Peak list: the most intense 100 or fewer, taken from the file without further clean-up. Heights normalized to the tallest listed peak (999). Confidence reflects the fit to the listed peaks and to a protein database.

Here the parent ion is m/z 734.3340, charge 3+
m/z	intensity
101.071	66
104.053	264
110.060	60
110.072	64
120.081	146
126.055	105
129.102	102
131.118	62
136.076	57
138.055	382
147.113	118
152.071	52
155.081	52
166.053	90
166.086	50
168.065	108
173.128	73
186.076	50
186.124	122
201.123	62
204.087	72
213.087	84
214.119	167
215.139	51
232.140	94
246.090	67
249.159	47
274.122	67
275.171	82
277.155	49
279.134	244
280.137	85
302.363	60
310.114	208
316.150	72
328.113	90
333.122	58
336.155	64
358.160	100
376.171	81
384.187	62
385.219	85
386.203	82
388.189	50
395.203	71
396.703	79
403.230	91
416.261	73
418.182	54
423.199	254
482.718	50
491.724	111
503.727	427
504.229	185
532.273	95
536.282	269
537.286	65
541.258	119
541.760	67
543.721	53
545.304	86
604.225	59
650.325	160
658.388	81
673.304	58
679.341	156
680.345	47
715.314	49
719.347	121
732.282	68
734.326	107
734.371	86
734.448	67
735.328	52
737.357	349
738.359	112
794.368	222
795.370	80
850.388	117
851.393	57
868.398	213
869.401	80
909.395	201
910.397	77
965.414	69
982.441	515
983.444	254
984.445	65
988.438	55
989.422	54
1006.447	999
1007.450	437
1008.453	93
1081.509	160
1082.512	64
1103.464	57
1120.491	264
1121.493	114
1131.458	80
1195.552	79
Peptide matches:
1. N(+0.98)GHIINSMNVNPDDFEQQK | 98%
Modifications: deamidation on N1 | Bond coverage: 16 of 18 | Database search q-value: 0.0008 | Protein: Rhodanese sulfurtransferase like protein (pspE, A0A131MSK0) | Protein positions: 67-85 | Species: Legionella pneumophila | Observed mass: 2199.980 Da
Fragment ions: 101.07 = immonium Q, 104.05 = immonium M, 110.07 = immonium H, 120.08 = immonium F, 129.10 = y1-H2O+, 147.11 = y1+, 186.12 = int NV-CO, 213.09 = int PD, 214.12 = int NV, 246.09 = int MN, 275.17 = y2+, 310.11 = b3+, 328.11 = int PDD, 333.12 = int NSM, 385.22 = y3-H2O+, 386.20 = y3-NH3+, 395.20 = a4+, 403.23 = y3+, 423.20 = b4+, 482.72 = b9-H2O++, 491.72 = b9++, 503.73 = y8++, 504.23 = y8++ 13C, 532.27 = y4+, 536.28 = b5+, 537.29 = b5+ 13C, 541.26 = b10++, 541.76 = b10++ 13C, 604.23 = int PDDFE, 650.33 = b6+, 679.34 = y5+, 680.35 = y5+ 13C, 719.35 = b7-H2O+, 732.28 = int PDDFEQ, 737.36 = b7+, 738.36 = b7+ 13C, 794.37 = y6+, 795.37 = y6+ 13C, 850.39 = b8-H2O+, 851.39 = b8-H2O+ 13C, 868.40 = b8+, 869.40 = b8+ 13C, 909.40 = y7+, 910.40 = y7+ 13C, 965.41 = b9-NH3+, 982.44 = b9+, 983.44 = b9+ 13C, 984.45 = b9+ 13C2, 988.44 = y8-H2O+, 989.42 = y8-NH3+, 1006.45 = y8+, 1007.45 = y8+ 13C, 1008.45 = y8+ 13C2, 1081.51 = b10+, 1082.51 = b10+ 13C, 1103.46 = y9-NH3+, 1120.49 = y9+, 1121.49 = y9+ 13C, 1195.55 = b11+

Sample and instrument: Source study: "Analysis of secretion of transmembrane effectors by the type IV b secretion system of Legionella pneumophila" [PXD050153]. Sample source (organism): Legionella pneumophila. Proteolysis: trypsin. Instrument used: Q Exactive. Fragmentation used: HCD.